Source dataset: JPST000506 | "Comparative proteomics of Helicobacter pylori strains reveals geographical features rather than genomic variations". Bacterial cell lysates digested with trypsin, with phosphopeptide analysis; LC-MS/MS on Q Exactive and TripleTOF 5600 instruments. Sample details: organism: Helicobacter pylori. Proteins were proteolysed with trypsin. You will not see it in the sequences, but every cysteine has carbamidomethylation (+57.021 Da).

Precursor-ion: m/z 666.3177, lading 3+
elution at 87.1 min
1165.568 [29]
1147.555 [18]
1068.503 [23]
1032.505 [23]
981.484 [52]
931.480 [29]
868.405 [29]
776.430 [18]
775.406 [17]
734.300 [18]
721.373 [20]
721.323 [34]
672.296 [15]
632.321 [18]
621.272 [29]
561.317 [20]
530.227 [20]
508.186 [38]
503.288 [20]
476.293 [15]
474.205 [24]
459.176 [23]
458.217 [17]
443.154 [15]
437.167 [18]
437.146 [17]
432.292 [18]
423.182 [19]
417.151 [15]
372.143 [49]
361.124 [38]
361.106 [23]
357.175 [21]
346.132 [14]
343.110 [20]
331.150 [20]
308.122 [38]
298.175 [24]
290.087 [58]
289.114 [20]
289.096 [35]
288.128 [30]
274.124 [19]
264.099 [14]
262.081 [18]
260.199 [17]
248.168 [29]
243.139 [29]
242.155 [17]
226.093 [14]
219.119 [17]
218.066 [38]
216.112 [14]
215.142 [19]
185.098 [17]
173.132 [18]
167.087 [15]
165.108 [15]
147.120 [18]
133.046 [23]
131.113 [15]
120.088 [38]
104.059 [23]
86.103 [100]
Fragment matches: y2 +TK (248.168); y4 +AI (432.292); y5 +E (561.317); y6 +C (721.373); y7 +F (868.405); y8 +L (981.484); y9 +S (1068.503); y10 +P (1165.568); b3 +GAI (242.155); b5 +CG (459.176); b6 +A (530.227); y10-H2O (1147.555)
Plausible peptides:
  GAICGATSNPSLFCEAITK, probability 99%
Chemical formula: C84H137N23O29S2; Calculated monoisotopic mass: 1995.9394 Da; Mass error: -4.1 ppm; Bonds covered: 11 of 18; Protein: Transaldolase (tal, P56108); Protein positions: 27-45; Taxon: Helicobacter pylori